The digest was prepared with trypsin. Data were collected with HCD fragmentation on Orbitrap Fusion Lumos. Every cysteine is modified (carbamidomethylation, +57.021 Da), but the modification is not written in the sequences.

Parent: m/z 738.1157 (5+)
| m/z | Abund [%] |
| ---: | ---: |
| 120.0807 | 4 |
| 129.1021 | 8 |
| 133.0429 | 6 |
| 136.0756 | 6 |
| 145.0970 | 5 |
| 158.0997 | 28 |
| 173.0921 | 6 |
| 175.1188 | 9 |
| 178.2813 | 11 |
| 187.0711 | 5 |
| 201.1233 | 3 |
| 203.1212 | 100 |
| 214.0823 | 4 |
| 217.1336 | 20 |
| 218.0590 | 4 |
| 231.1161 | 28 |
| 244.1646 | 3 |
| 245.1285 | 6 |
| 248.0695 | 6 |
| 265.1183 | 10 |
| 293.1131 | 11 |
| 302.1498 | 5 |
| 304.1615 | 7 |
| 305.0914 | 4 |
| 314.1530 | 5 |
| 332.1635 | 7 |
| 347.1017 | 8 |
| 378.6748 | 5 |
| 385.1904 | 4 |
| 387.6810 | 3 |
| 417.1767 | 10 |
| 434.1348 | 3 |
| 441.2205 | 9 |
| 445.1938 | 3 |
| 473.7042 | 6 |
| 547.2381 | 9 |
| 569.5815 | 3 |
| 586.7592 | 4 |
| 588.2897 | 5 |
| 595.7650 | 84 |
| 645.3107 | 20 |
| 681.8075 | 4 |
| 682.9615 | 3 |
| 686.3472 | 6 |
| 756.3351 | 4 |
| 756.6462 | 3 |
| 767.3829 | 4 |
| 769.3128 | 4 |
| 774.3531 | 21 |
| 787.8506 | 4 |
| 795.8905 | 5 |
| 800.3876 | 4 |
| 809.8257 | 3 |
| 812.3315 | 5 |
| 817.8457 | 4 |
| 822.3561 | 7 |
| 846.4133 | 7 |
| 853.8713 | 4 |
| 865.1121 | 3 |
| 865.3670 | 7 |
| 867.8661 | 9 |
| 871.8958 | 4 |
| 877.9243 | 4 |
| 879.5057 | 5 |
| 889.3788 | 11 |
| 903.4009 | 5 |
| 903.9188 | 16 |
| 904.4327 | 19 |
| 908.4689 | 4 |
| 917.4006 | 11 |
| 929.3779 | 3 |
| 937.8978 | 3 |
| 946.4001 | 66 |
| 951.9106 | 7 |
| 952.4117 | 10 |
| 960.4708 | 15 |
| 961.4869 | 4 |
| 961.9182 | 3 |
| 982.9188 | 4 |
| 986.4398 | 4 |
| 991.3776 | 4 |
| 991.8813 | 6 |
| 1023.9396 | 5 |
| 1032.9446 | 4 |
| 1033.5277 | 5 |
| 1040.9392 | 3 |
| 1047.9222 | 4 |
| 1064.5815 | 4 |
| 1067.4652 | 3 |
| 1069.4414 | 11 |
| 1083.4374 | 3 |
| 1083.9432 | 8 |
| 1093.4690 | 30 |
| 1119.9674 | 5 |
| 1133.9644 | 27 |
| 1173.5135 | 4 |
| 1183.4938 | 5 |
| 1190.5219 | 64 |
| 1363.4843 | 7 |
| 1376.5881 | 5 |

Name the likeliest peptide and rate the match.
MVTALGTHWHPEHFCCVSCGEPFGDEGFHER (secure)

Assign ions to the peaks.
| m/z | ion |
|---|---|
| 120.08 | immonium F |
| 133.04 | immonium C(cam) |
| 145.10 | internal-TA-CO |
| 173.09 | internal-TA |
| 175.12 | y1 |
| 187.07 | internal-GE |
| 201.12 | internal-VT |
| 203.12 | a2 |
| 217.13 | internal-PF-CO |
| 218.06 | internal-CG |
| 231.12 | b2 |
| 245.13 | internal-PF |
| 248.07 | internal-SC |
| 302.15 | internal-PFG |
| 304.16 | y2 |
| 305.09 | internal-SCG |
| 314.15 | b3-H2O |
| 332.16 | b3 |
| 347.10 | internal-CGE |
| 378.67 | y6-H2O(2+) |
| 385.19 | b4-H2O |
| 387.68 | y6(2+) |
| 417.18 | internal-PFGD |
| 434.13 | internal-SCGE |
| 441.22 | y3 |
| 445.19 | y7(2+) |
| 473.70 | y8(2+) |
| 547.24 | y9(2+) |
| 586.76 | y10-H2O(2+) |
| 588.29 | y4 |
| 595.77 | y10(2+) |
| 645.31 | y5 |
| 756.34 | y6-H2O |
| 774.35 | y6 |
| 812.33 | y14(2+) |
| 865.37 | b22(3+) |
| 889.38 | y7 |
| 929.38 | y8-NH3 |
| 946.40 | y8 |
| 982.92 | b16(2+) |
| 1093.47 | y9 |
| 1190.52 | y10 |
| 1376.59 | y12 |

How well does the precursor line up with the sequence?
With a calculated m/z of 738.1150, the error comes to +1.0 ppm.

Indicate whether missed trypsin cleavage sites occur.
The peptide contains none.

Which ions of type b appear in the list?
b2, b3, b16 and b22.

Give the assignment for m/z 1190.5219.
The peak at m/z 1190.5219 comes from y10, that is, the last 10 residues (PFGDEGFHER), charge 1+.